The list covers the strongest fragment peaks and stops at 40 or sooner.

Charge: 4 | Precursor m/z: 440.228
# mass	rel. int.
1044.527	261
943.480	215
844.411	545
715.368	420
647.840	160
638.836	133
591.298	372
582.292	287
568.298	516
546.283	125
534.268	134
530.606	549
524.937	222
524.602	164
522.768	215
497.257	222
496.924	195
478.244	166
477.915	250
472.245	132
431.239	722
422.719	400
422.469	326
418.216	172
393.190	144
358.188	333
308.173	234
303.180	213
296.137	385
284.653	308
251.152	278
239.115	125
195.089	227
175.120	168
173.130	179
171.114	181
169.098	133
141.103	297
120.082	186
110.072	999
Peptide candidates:
1. APTGHLHTVEFHQQR - 99%
Formula: C77H116N26O22; Calculated monoisotopic mass: 1756.8757 Da; Intensity explained: 88%; Bonds covered: 14 of 14; Source protein: tRNA (adenine(58)-N(1))-methyltransferase catalytic subunit TRMT61A (TRMT61A, Q96FX7); Measured neutral mass: 1756.883 Da; Order taken from the database: none
Fragment annotation: y1 = 175.120 | y2 = 303.180 | y3 = 431.239 | y4 = 568.298 | y4++ = 284.653 | y5 = 715.368 | y5++ = 358.188 | y6 = 844.411 | y7 = 943.480 | y7++ = 472.245 | y8 = 1044.527 | y8++ = 522.768 | y9++ = 591.298 | y10++ = 647.840 | y11+++ = 477.915 | y12+++ = 496.924 | y13+++ = 530.606 | y14++++ = 422.469 | b2 = 169.098 | y9-H2O++ = 582.292 | y10-H2O++ = 638.836 | a2 = 141.103 | GH internal = 195.089 | HT internal = 239.115 | HL internal = 251.152 | TGH internal = 296.137 | GHL internal = 308.173 | PTGH internal = 393.190 | H immonium = 110.072 | F immonium = 120.082 | y14++++ M+1 = 422.719 | y12+++ M+1 = 497.257

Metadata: This one is from Homo sapiens. MS/MS fragmentation: HCD.